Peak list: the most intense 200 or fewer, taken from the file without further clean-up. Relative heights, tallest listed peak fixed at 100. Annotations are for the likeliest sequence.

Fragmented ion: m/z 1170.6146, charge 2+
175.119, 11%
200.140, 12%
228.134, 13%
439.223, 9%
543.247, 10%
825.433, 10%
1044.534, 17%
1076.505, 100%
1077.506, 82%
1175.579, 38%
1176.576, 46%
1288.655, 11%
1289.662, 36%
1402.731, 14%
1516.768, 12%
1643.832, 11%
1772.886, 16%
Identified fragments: 175.119 -> y1 +R, 1076.505 -> y10, 1175.579 -> y11 +V, 1288.655 -> y12 +I, 1643.832 -> y15 +QNL, 228.134 -> b2 +QV, 825.433 -> b8, 439.223 -> b4-NH3, 200.140 -> a2, 1077.506 -> y10 iso1, 1176.576 -> y11 iso1
Possible sequences: {"QVLDLGAQNLIVPMVSSAEEAR": "90%"}
Modified residues: none
Molecular formula: C100H170N28O34S
Theoretical neutral mass: 2339.2155 Da
Precursor error: -0.4 ppm
Matched intensity: 77%
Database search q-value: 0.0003
Neutral mass: 2339.215 Da

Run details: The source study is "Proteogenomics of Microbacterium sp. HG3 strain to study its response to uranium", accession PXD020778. The material is from Microbacterium sp. The study examines the proteome of Microbacterium sp. HG3 exposed to 10 µM uranyl nitrate compared with unexposed control cultures. Samples were taken 30 min, 4 h and 24 h after exposure, and spectra were searched against a protein database derived from the strain's complete genome. The sample: strain: HG3. Proteins were subjected to digestion with trypsin. Tandem mass spectra were obtained on Q Exactive HF.